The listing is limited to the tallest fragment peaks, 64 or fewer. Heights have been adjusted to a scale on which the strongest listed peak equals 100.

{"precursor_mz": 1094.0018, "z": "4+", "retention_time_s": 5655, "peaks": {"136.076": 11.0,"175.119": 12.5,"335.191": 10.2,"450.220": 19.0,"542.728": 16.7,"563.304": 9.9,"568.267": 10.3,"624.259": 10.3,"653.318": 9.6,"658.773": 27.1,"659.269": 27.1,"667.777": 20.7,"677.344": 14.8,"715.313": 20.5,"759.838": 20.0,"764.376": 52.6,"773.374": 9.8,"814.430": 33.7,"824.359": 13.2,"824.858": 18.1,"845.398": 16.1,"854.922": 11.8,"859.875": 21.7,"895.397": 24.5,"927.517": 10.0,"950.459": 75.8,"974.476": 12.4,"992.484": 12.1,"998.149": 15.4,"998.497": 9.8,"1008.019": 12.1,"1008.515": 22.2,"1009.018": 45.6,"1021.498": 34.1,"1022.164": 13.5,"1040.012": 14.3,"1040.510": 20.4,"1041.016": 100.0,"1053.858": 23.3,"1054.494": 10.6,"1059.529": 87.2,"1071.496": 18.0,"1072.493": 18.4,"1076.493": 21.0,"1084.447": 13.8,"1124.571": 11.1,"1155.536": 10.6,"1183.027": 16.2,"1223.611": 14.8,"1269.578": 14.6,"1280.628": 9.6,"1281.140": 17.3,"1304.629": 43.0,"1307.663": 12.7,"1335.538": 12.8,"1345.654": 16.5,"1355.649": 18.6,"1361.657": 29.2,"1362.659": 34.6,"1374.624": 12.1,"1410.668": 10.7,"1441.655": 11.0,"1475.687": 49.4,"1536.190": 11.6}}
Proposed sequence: NK(+57.02)HMNADTDYSIAEAAFNKGETAM(+15.99)TINGPWAWSNIDTSK
Conf.: tentative
Runners-up: NKH(+57.02)MNADTDYSIAEAAFNKGETAM(+15.99)TINGPWAWSNIDTSK, doubtful; NKHM(+57.02)NADTDYSIAEAAFNKGETAM(+15.99)TINGPWAWSNIDTSK, doubtful; (+57.02)-NKHMNADTDYSIAEAAFNKGETAM(+15.99)TINGPWAWSNIDTSK, doubtful
These differ only in where the modification sits.
Observed mass: 4371.978 Da
Fragment annotation (top candidate): 335.191 -> y3, 450.220 -> y4, 563.304 -> y5, 677.344 -> y6, 764.376 -> y7, 950.459 -> y8, 1021.498 -> y9, 1304.629 -> y11, 1361.657 -> y12, 1475.687 -> y13, 568.267 -> b4, 1084.447 -> b9, 542.728 -> b9(2+), 624.259 -> b10(2+), 667.777 -> b11(2+), 759.838 -> b13(2+), 824.359 -> b14(2+), 859.875 -> b15(2+), 895.397 -> b16(2+), 1183.027 -> b21(2+), 658.773 -> b11-H2O(2+), 659.269 -> b11-NH3(2+), 715.313 -> b12-H2O(2+), 136.076 -> imm. Y, 824.858 -> b14(2+) iso1, 1362.659 -> y12 iso1

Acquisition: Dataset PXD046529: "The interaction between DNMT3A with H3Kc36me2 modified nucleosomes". Source organism: Homo sapiens. Sample conditions: material: recombinant DNMT3A1 (1-427) in complex with H3Kc36me2 nucleosomes; treatment: EDC/sulfo-NHS cross-linking; extract: gel bands above DNMT3A1 1-427, tryptic digest. Proteolysis: trypsin. MS instrument: Orbitrap Fusion Lumos.